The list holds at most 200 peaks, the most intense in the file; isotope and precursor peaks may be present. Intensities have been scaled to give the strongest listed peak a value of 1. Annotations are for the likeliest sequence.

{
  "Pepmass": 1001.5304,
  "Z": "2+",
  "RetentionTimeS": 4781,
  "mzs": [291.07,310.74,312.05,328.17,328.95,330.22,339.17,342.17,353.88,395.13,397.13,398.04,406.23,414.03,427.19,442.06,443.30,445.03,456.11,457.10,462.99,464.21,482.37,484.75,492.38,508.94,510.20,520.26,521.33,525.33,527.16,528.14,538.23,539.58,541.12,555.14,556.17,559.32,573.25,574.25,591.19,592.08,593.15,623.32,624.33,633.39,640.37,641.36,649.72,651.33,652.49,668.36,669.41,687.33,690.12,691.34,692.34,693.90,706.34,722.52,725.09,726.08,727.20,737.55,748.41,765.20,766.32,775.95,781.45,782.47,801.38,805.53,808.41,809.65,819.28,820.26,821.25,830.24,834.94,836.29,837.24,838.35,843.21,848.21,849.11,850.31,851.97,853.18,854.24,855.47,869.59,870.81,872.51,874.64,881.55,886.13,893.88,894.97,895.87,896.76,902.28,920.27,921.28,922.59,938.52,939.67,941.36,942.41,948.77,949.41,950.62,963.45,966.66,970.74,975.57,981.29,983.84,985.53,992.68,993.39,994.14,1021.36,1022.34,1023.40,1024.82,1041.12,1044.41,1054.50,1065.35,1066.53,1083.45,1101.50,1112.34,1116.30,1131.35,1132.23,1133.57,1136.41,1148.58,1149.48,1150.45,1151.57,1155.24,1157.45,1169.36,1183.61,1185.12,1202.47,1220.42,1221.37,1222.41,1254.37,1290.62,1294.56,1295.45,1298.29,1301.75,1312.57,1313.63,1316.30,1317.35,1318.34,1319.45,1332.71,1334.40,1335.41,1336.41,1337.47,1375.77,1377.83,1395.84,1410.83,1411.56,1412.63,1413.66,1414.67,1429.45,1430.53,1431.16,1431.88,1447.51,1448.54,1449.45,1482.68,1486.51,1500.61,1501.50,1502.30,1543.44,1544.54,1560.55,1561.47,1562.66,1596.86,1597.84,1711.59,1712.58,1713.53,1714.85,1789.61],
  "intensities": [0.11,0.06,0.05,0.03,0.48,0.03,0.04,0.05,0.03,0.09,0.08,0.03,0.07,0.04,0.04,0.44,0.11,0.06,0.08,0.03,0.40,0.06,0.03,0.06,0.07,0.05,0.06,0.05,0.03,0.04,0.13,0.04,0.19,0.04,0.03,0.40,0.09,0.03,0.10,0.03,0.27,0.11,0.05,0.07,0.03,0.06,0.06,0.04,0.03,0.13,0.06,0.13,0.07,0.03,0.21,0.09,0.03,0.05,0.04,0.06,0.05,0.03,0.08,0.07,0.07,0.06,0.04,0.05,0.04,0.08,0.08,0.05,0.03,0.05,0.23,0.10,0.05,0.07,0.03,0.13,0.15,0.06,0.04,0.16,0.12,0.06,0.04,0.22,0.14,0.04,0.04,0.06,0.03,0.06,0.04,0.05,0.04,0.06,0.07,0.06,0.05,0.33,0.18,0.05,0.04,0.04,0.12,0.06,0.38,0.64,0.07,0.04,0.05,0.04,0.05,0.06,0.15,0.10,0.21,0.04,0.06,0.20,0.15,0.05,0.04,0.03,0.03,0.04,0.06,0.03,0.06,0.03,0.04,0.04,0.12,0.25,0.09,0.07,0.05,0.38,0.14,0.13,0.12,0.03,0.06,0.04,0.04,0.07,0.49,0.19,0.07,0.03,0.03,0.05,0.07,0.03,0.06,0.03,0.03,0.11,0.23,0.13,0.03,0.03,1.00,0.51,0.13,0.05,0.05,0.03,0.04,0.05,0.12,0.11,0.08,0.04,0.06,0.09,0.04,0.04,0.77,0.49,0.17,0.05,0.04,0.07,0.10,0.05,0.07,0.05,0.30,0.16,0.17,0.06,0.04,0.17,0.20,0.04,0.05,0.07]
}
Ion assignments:
* 291.07 = y3
* 328.95 = b3
* 414.03 = a4
* 442.06 = b4
* 445.03 = y5-H2O
* 462.99 = y5
* 527.16 = a5
* 538.23 = b5-NH3
* 555.14 = b5
* 556.17 = b5+i
* 591.19 = y6
* 592.08 = y6+i
* 651.33 = b6-NH3
* 652.49 = b6-NH3+i
* 668.36 = b6
* 669.41 = b6+i
* 690.12 = y7
* 765.20 = b7-NH3
* 819.28 = y8
* 820.26 = y8+i
* 836.29 = b8-NH3
* 837.24 = y16²⁺
* 853.18 = b8
* 854.24 = b8+i
* 902.28 = y9-H2O
* 920.27 = y9
* 921.28 = y9+i
* 981.29 = b9
* 1021.36 = y10
* 1022.34 = y10+i
* 1065.35 = b10-NH3
* 1066.53 = b10-NH3+i
* 1131.35 = y11-H2O
* 1149.48 = y11
* 1150.45 = y11+i
* 1202.47 = y12-H2O
* 1220.42 = y12
* 1221.37 = y12+i
* 1294.56 = b12-H2O
* 1295.45 = b12-NH3
* 1312.57 = b12
* 1313.63 = b12+i
* 1334.40 = y13
* 1335.41 = y13+i
* 1411.56 = b13
* 1412.63 = b13+i
* 1430.53 = y14-NH3
* 1447.51 = y14
* 1448.54 = y14+i
* 1560.55 = y15
* 1561.47 = y15+i
* 1711.59 = b16
* 1712.58 = b16+i
Rank 1: NVDIILNAQTTEVKGDGSK (prob. 99%)
Mods: none
Formula: C84H144N24O32
Calculated monoisotopic mass: 2001.0378 Da
Precursor mass error: +4.2 ppm
Share of listed intensity explained: 53%
Cleavages seen: 13 of 18
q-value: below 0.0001
Organism: Escherichia coli
Precursor neutral mass: 2001.046 Da

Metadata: The origin of the sample is Escherichia coli. The study compares the proteome of Escherichia coli in exponential growth in LB with cells that were suddenly shifted to carbon-free M9 salts for 4 hours. Each condition has two biological replicates, analysed label-free. The sample: material: cells. Protein digestion was performed with trypsin. Note that the data were acquired on LTQ Orbitrap Elite with CID fragmentation. Fragments were measured at unit resolution, so match them within 0.5 m/z.